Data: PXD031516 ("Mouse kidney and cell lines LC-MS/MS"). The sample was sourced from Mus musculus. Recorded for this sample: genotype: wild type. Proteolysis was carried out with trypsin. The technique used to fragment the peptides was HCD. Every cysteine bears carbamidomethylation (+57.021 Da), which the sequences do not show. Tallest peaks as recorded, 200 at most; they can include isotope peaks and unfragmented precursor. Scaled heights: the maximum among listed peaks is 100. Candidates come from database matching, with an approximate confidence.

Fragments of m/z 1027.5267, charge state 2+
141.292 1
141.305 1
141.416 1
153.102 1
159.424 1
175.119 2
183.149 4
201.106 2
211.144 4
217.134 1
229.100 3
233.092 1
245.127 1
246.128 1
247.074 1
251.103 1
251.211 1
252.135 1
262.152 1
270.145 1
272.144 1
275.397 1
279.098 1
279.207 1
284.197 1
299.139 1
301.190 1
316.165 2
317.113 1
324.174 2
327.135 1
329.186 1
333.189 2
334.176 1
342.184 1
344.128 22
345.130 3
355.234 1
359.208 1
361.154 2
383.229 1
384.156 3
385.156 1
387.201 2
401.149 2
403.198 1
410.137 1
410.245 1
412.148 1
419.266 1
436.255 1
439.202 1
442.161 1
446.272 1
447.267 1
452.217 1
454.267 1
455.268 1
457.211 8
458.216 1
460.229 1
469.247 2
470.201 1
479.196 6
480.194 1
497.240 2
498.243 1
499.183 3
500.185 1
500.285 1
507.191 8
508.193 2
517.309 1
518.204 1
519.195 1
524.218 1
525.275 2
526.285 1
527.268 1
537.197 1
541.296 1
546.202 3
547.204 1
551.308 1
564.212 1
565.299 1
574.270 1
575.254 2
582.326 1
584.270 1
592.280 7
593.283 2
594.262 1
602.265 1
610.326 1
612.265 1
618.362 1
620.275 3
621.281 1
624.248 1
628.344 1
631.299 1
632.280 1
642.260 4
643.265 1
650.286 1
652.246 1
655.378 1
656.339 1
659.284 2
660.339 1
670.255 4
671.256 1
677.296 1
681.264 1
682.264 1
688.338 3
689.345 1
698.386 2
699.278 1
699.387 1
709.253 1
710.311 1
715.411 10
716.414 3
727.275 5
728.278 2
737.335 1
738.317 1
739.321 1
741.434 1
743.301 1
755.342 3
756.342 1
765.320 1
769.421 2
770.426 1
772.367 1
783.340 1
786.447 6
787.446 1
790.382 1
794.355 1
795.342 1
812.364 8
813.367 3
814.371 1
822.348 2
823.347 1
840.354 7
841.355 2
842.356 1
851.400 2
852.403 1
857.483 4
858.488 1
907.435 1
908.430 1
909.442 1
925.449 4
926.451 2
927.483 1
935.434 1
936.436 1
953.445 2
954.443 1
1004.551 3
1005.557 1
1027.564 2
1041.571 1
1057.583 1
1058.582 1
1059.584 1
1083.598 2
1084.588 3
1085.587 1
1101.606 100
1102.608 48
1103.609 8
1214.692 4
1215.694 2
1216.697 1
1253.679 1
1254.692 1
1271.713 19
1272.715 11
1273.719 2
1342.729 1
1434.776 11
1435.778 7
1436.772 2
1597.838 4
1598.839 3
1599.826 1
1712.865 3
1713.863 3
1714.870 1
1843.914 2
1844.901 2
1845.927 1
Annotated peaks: 175.119 = y1 +R | 262.152 = y2 +S | 333.189 = y3 +A | 446.272 = y4 +L | 517.309 = y5 +A | 618.362 = y6 +T | 715.411 = y7 +P | 786.447 = y8 +A | 857.483 = y9 +A | 1004.551 = y10 +F | 1101.606 = y11 +P | 551.308 = y11^2+ | 1214.692 = y12 +I | 1271.713 = y13 +G | 1434.776 = y14 +Y | 1597.838 = y15 +Y | 1712.865 = y16 +D | 1843.914 = y17 +M | 211.144 = b2 +LP | 342.184 = b3 +M | 457.211 = b4 +D | 620.275 = b5 +Y | 783.340 = b6 +Y | 840.354 = b7 +G | 953.445 = b8 +I | 245.127 = y2-NH3 | 316.165 = y3-NH3 | 500.285 = y5-NH3 | 698.386 = y7-NH3 | 769.421 = y8-NH3 | 1083.598 = y11-H2O | 1084.588 = y11-NH3 | 1254.692 = y13-NH3 | 324.174 = b3-H2O | 439.202 = b4-H2O | 602.265 = b5-H2O | 822.348 = b7-H2O | 935.434 = b8-H2O | 183.149 = a2 | 592.280 = a5 | 755.342 = a6 | 812.364 = a7 | 925.449 = a8 | 201.106 = internal PM-CO | 229.100 = internal PM | 247.074 = internal MD | 251.103 = internal DY-CO | 252.135 = internal APT-H2O | 270.145 = internal APT | 279.098 = internal DY | 299.139 = internal YY-CO | 327.135 = internal YY | 334.176 = internal YGI | 344.128 = internal PMD | 383.229 = internal PTAL | 384.156 = internal YYG | 387.201 = internal PFAA | 410.137 = internal MDY | 442.161 = internal DYY | 454.267 = internal PTALA | 497.240 = internal YYGI | 499.183 = internal DYYG | 507.191 = internal PMDY | 541.296 = internal PTALAS | 670.255 = internal PMDYY | 727.275 = internal PMDYYG | 345.130 = internal PMD M+1 | 385.156 = internal YYG M+1 | 455.268 = internal PTALA M+1 | 458.216 = b4 M+1 | 498.243 = internal YYGI M+1 | 500.185 = internal DYYG M+1 | 508.193 = internal PMDY M+1 | 593.283 = a5 M+1 | 621.281 = b5 M+1 | 671.256 = internal PMDYY M+1 | 699.387 = y7-NH3 M+1 | 716.414 = y7 M+1 | 728.278 = internal PMDYYG M+1 | 756.342 = a6 M+1 | 770.426 = y8-NH3 M+1 | 787.446 = y8 M+1 | 813.367 = a7 M+1 | 814.371 = a7 M+2 | 823.347 = b7-H2O M+1 | 841.355 = b7 M+1 | 842.356 = b7 M+2 | 858.488 = y9 M+1 | 926.451 = a8 M+1 | 936.436 = b8-H2O M+1 | 954.443 = b8 M+1 | 1005.557 = y10 M+1 | 1085.587 = y11-NH3 M+1 | 1102.608 = y11 M+1 | 1103.609 = y11 M+2 | 1215.694 = y12 M+1 | 1216.697 = y12 M+2 | 1272.715 = y13 M+1 | 1273.719 = y13 M+2 | 1435.778 = y14 M+1 | 1436.772 = y14 M+2 | 1598.839 = y15 M+1 | 1713.863 = y16 M+1 | 1714.870 = y16 M+2
Hits:
1. LPMDYYGIPFAAPTALASR, firm
Elemental formula: C96H144N22O26S
Mass error: +2.2 ppm
Explained intensity: 83%
Cleavages seen: 17 of 18
Measured neutral mass: 2053.039 Da